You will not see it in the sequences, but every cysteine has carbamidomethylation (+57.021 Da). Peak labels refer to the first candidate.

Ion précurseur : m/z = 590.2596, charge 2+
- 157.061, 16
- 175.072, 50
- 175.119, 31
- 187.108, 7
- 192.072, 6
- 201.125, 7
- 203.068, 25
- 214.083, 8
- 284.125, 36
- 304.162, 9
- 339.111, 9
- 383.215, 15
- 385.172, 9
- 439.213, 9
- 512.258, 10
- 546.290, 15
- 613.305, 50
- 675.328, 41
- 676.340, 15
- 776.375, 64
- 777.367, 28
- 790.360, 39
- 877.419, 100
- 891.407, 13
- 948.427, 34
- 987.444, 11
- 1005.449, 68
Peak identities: 175.119 y1 +R; 304.162 y2 +E; 546.290 y4 +EL; 675.328 y5 +E; 790.360 y6 +D; 891.407 y7 +T; 948.427 y8 +G; 1005.449 y9 +G; 175.072 b2 +SS; 987.444 y9-H2O; 157.061 b2-H2O; 214.083 b3-H2O
Candidates:
  SSGGTDEELER (near certain)
Molecular formula: C45H74N14O23
Theoretical neutral mass: 1178.5051 Da
Precursor error: -0.4 ppm
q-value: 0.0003
Protein: Uncharacterized protein (THAPSDRAFT_32459, B8BVQ1)
Probably mixed in: DSVTYTEHAR [z=2] - 203.068 b2; 383.215 y3; 512.258 y4; 613.305 y5; 776.375 y6; 877.419 y7

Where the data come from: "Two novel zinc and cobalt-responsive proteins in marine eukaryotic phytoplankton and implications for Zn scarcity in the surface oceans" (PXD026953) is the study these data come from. Log-phase biomass pooled from duplicate cultures; SDS/HEPES lysis, DTT/iodoacetamide, magnetic bead (SP3-like) cleanup, overnight trypsin digestion; reverse-phase LC-MS/MS on a Q Exactive, technical triplicate injections, spectral counting. Experimental condition: organism: Thalassiosira pseudonana; strain: CCMP1335; material: whole cells; treatment: cobalt added (no zinc); time: log phase; medium: EDTA-buffered trace metal seawater medium. Digestion protease: trypsin. The experiment used Q Exactive as its mass spectrometer.